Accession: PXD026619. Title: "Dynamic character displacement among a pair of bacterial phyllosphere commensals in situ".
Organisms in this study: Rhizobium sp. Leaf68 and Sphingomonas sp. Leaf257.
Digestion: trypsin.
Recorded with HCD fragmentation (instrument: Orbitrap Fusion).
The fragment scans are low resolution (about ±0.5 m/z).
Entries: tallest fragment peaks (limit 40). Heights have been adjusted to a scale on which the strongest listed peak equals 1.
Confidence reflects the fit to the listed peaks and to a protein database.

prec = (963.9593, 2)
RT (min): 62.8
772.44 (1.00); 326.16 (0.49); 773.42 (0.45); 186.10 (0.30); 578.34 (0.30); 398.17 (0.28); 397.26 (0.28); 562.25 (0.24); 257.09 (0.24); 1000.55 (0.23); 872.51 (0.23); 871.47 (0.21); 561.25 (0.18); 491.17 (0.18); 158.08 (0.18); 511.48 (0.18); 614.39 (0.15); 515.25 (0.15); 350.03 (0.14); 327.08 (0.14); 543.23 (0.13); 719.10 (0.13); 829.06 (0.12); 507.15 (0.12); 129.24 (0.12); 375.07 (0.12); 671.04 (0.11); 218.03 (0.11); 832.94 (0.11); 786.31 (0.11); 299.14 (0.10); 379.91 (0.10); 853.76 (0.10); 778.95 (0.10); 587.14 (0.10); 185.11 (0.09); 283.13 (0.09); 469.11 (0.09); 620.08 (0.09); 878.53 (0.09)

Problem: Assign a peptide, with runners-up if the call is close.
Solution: NAASAYADYEVPLAGSEAK, 99%

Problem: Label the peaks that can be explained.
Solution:
218.03,y2 +AK
491.17,y5 +GSE
562.25,y6 +A
772.44,y8 +PL
871.47,y9 +V
1000.55,y10 +E
186.10,b2 +NA
257.09,b3 +A
578.34,b6 +SAY
326.16,b4-18
397.26,b5-18
398.17,b5-17
561.25,b6-17
158.08,a2
773.42,y8 M+1

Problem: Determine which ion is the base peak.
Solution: The annotation at m/z 772.44 is y8, which stands for the last 8 residues (PLAGSEAK), charge 1+.